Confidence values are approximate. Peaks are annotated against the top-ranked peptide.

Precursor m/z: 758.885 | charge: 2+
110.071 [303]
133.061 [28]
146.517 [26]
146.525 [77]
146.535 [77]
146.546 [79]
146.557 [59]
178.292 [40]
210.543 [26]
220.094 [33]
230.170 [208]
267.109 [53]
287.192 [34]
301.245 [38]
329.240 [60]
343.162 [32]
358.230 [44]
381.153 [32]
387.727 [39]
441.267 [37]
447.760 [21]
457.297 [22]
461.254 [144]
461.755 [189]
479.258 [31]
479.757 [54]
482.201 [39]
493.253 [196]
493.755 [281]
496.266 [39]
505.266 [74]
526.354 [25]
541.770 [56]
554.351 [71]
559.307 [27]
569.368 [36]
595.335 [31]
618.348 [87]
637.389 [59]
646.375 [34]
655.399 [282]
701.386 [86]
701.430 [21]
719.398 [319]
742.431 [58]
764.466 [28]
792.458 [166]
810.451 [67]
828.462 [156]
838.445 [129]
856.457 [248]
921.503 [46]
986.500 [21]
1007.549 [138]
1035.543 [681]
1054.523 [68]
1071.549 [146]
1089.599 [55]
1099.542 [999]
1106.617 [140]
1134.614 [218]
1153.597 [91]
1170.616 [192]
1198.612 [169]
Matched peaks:
* 133.061 = y1 +N
* 220.094 = y2 +S
* 287.192 = b1 +(+229.16)-G
* 358.230 = b2 +A
* 505.266 = b3 +M(+15.99)
* 618.348 = b4 +L
* 719.398 = b5 +T
* 856.457 = b6 +H
* 493.253 = b7^2+ +E
* 1099.542 = b8 +N
* 1198.612 = b9 +V
* 441.267 = b3-CH4SO
* 554.351 = b4-CH4SO
* 655.399 = b5-CH4SO
* 701.386 = b5-H2O
* 792.458 = b6-CH4SO
* 838.445 = b6-H2O
* 921.503 = b7-CH4SO
* 1035.543 = b8-CH4SO
* 1134.614 = b9-CH4SO
* 828.462 = a6
* 1071.549 = a8
* 1170.616 = a9
* 343.162 = internal ENV
* 381.153 = internal HEN
* 482.201 = internal THEN
* 110.071 = imm. H
* 230.170 = tag ion
Best match: (+229.16)-GAM(+15.99)LTHENVVSN [0.99]
Modifications: a TMT 6/10/11-plex tag on the N-terminus and oxidation on M3; Backbone bonds with an ion: 11 of 11; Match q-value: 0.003; Source protein: Long-chain-fatty-acid--CoA ligase 5 (Acsl5, Q8JZR0); Residues: 270-281; Species: Mus musculus; Neutral mass: 1515.755 Da; Order taken from the database: none

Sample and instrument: The origin of the sample is Mus musculus. This study develops SICyLIA-TMT, which labels reduced and reversibly oxidized cysteines with light and heavy iodoacetamide and multiplexes samples with TMT, to quantify cysteine oxidation and protein levels together. This part measures liver tissue from leptin-deficient obese ob/ob mice and lean wild-type mice without a carrier channel, with all samples mixed in one TMT set. Liver lysed in SDS buffer with light IAA; reversible oxidations reduced with DTT and alkylated with heavy IAA; TCA precipitation, Lys-C/trypsin digestion, TMT labelling, high-pH reverse-phase fractionation, nano-LC-MS/MS on Orbitrap Fusion Lumos; MaxQuant. The sample: strain: C57BL/6J background; material: liver; tmt channels: wild type and ob/ob mouse livers. The peptides come from proteins digested with trypsin. Recorded on Orbitrap Fusion Lumos. Charge deconvolution was applied to those fragments whose charge was readable.